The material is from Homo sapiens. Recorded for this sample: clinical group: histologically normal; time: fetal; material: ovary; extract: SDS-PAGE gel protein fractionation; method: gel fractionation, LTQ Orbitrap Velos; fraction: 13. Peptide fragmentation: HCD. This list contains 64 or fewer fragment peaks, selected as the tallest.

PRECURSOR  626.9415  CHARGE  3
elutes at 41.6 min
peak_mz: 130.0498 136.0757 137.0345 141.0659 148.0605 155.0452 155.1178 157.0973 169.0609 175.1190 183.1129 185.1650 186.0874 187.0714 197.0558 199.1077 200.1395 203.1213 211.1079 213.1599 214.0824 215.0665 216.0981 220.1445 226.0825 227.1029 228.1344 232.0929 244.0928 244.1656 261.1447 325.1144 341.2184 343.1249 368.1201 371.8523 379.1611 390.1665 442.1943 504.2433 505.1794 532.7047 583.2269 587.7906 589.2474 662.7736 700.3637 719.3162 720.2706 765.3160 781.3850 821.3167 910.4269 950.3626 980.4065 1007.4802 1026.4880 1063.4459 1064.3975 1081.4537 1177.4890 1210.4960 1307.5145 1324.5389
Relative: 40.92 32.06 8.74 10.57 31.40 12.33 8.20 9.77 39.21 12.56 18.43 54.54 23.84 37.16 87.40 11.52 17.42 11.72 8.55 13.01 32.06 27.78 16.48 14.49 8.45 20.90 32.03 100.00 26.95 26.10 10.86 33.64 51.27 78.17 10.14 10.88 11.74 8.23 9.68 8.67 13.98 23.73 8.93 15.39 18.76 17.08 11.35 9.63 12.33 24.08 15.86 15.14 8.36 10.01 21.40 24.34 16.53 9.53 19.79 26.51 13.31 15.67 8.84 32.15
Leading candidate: [Acetyl]-DGQVINETSQHHDDLE [0.99]
Modified residues: acetylation on the N-terminus | Theoretical neutral mass: 1877.8028 Da | Precursor mass error: -0.0 ppm | Matched intensity: 42% | Backbone bonds with an ion: 10 of 15 | From protein: Vimentin (VIM, P08670) | Protein's organism: Homo sapiens
Peak assignments:
ion	m/z
a1	130.05
y1	148.06
a2	187.07
b2-H2O	197.06
b2	215.07
y2	261.14
b3-H2O	325.11
int QVI	341.22
b3	343.12
int HDD	368.12
b4	442.19
int HHDD	505.18
y11++	662.77
y12++	719.32
y6	765.32
y8	980.41
y9-H2O	1063.45
y9	1081.45
y10	1210.50
y11-NH3	1307.51
y11	1324.54